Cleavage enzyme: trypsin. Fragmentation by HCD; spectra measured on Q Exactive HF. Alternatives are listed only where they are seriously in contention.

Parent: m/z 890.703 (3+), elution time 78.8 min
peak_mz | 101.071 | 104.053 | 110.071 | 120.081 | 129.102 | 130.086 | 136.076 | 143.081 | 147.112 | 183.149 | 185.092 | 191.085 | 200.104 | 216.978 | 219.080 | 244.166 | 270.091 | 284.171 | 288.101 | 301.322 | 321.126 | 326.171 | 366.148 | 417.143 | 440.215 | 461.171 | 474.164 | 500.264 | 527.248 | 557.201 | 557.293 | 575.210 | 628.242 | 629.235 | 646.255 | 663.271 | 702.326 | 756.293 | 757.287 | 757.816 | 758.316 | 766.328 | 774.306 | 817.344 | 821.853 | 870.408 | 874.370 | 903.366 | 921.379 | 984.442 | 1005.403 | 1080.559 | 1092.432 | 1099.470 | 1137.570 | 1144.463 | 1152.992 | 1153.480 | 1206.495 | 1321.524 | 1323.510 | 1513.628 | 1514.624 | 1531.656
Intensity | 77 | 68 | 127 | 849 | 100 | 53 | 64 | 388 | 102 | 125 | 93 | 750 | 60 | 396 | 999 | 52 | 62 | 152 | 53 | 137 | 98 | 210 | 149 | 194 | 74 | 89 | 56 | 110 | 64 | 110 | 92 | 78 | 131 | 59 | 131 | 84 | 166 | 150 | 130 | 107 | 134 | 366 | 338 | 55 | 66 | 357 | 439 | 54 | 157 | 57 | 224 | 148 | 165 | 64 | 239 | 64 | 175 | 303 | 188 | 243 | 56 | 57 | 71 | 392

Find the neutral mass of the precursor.
Result 2669.087 Da; calc: (m/z − 1.00728) × 3.

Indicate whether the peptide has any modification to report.
No.

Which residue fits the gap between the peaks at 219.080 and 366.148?
Measured gap 147.068 versus residue mass 147.068: a match to phenylalanine (F).

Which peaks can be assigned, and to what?
147.112 -> y1 | 284.171 -> y2 | 500.264 -> y4 | 702.326 -> y6 | 817.344 -> y7 | 874.370 -> y8 | 1005.403 -> y9 | 1092.432 -> y10 | 1206.495 -> y11 | 1321.524 -> y12 | 1531.656 -> y14 | 766.328 -> y14²⁺ | 1152.992 -> y22²⁺ | 219.080 -> b2 | 366.148 -> b3 | 129.102 -> y1-H2O | 130.086 -> y1-NH3 | 1513.628 -> y14-H2O | 1514.624 -> y14-NH3 | 757.816 -> y14-NH3²⁺ | 821.853 -> y15-NH3²⁺ | 1144.463 -> y22-NH3²⁺ | 191.085 -> a2 | 185.092 -> int. PS | 200.104 -> int. AQ | 270.091 -> int. PSC-H2O | 288.101 -> int. PSC | 326.171 -> int. PLD | 417.143 -> int. PSCE | 440.215 -> int. PLDN | 474.164 -> int. PSCEG | 527.248 -> int. PLDNS | 575.210 -> int. PSCEGT | 101.071 -> Q immonium | 104.053 -> M immonium | 110.071 -> H immonium | 120.081 -> F immonium | 758.316 -> y14-NH3²⁺ isotope

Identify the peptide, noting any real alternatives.
SMFPSCEGTAQPLDNSMGDSDCLHK (99%)

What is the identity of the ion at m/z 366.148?
The signal at m/z 366.148 is annotated b3: the first 3 residues (SMF), charge 1+.

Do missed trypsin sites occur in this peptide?
No, none.

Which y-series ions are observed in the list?
y1, y2, y4, y6, y7, y8, y9, y10, y11, y12, y14 and y22.

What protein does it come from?
Cannabinoid receptor 1 (Cnr1, P47746), residues 411 to 435.